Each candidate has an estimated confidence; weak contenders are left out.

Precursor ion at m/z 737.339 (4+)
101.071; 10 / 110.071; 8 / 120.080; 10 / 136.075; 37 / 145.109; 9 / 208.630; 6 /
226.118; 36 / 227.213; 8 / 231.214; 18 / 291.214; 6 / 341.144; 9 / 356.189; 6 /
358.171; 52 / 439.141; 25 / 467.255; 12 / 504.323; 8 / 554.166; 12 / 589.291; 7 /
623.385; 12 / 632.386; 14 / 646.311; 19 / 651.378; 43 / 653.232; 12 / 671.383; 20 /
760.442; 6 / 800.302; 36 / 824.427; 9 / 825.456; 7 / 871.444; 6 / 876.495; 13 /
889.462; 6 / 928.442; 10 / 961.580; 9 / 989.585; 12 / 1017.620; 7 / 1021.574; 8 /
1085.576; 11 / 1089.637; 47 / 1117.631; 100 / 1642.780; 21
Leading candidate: [iTRAQ4plex]-IDTN[Deamidated]GVGYQQGHLNVNYQFVDC[Methylthio]RD - probable
Modifications: an iTRAQ 4-plex tag on the N-terminus, deamidation on N4 and methylthio (MMTS) blocking on C22
Molecular formula: C123[13C]3H188N35[15N]O42S2
Bonds covered: 8 of 23
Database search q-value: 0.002
Order not shown by the fragments: I1-N4, V6-N14, V15-N16, Y17-Q18, C22-D24
Fragment matches: imm. Q 101.071; imm. H 110.071; imm. F 120.080; imm. Y 136.075; tag ion 145.109; y(3) 439.141; y(4) 554.166; b(4) 589.291; b(5) 646.311; y(5) 653.232; y(6) 800.302; b(16)^2 928.442; b(14) 1642.780

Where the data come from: The study's record names Triticum aestivum and Triticum turgidum subsp. durum. Experimental condition: material: wholemeal flour (grain); extract: total extractable protein (50% 1-propanol, Tris-HCl, DTT), tryptic peptides; itraq mix: control cultivar (114, 116) and ATI-silenced line (115, 117). The enzyme used for digestion was trypsin. Instrument used: Q Exactive HF.